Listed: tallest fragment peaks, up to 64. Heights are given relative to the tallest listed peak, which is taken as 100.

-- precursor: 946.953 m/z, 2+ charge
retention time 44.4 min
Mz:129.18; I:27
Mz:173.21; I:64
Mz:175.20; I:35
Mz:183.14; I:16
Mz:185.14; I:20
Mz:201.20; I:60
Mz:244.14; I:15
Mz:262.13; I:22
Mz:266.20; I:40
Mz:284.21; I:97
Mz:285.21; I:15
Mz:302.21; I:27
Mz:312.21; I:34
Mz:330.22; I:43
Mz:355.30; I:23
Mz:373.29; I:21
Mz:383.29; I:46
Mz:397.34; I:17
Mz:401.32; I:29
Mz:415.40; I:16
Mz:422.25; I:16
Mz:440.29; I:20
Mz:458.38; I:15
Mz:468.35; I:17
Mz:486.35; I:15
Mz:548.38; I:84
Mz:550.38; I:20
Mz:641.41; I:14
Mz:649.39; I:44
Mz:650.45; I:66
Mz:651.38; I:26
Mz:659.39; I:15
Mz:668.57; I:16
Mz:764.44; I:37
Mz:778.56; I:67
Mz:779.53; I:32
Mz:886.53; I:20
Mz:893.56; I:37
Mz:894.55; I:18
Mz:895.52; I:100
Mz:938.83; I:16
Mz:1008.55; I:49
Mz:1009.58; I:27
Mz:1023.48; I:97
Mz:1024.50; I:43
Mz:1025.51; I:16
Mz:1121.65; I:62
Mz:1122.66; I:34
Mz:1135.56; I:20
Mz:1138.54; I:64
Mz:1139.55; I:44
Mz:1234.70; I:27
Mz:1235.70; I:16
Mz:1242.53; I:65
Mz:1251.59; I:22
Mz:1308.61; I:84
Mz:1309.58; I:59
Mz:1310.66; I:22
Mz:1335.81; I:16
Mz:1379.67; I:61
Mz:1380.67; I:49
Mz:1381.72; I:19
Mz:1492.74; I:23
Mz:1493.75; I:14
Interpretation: VTTVIAGLDGSDDVQC(cam)SR (firm, 99%)
Modifications: carbamidomethylation on C16
Backbone bonds with an ion: 14 of 17
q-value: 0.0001
Organism: Exaiptasia diaphana
Order taken from the database: V1-T2, G10-D12
Fragment annotation: 173.21 a2, 175.20 y1, 183.14 b2-H2O, 201.20 b2, 244.14 y2-H2O, 262.13 y2, 284.21 b3-H2O, 302.21 b3, 373.29 a4, 383.29 b4-H2O, 401.32 b4, 422.25 y3, 486.35 a5, 550.38 y4, 649.39 y5, 764.44 y6, 1023.48 y9, 1024.50 y9 iso1, 1138.54 y10, 1139.55 y10 iso1, 1251.59 y11, 1308.61 y12, 1309.58 y12 iso1, 1379.67 y13, 1380.67 y13 iso1, 1492.74 y14, 1493.75 y14 iso1

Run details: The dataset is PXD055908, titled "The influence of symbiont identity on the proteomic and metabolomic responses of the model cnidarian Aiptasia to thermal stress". Organism: Exaiptasia diaphana. Digestion was done with trypsin. Tandem mass spectra were obtained on Orbitrap Fusion Lumos by means of HCD fragmentation. Fragment m/z values are accurate only to about 0.5.